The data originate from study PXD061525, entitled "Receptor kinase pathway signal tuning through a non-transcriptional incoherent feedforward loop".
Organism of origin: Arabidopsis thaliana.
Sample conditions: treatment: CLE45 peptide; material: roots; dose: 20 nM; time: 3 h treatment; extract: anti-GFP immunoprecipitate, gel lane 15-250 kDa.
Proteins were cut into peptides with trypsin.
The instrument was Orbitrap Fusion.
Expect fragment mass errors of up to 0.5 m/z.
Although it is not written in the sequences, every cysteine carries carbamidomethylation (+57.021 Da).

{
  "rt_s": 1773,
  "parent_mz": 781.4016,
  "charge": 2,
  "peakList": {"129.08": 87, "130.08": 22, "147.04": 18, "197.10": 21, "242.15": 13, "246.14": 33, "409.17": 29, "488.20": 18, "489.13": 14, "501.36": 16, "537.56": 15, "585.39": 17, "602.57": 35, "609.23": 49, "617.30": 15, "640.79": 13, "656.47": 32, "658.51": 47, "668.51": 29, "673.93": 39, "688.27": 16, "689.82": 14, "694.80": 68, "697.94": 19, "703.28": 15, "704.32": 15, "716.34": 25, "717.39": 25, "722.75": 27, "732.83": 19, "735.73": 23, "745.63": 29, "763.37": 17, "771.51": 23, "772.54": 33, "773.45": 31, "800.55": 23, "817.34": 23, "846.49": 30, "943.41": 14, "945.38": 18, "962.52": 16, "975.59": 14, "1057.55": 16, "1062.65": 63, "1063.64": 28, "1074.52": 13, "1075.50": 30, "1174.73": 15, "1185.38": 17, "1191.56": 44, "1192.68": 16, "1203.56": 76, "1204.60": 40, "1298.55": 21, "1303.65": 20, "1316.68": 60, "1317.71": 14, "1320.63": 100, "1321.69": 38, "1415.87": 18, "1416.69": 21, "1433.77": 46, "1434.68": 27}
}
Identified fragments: 147.04 -> y1; 246.14 -> y2; 617.30 -> y5; 846.49 -> y7; 975.59 -> y8; 1062.65 -> y9; 1191.56 -> y10; 1320.63 -> y11; 1433.77 -> y12; 242.15 -> b2; 716.34 -> b6; 817.34 -> b7; 945.38 -> b8; 1074.52 -> b9; 1203.56 -> b10; 602.57 -> b10²⁺; 1316.68 -> b11; 129.08 -> y1-H2O; 1303.65 -> y11-NH3; 1416.69 -> y12-NH3; 1057.55 -> b9-NH3; 1298.55 -> b11-H2O; 488.20 -> y4 or y8²⁺; 772.54 -> parent-H2O²⁺; 1063.64 -> y9 13C; 1192.68 -> y10 13C; 1204.60 -> b10 13C; 1317.71 -> b11 13C; 1321.69 -> y11 13C; 1434.68 -> y12 13C
Top candidate: KLEESETQEEIVK (99%)
Monoisotopic mass: 1560.7883 Da | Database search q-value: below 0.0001 | Measured neutral mass: 1560.789 Da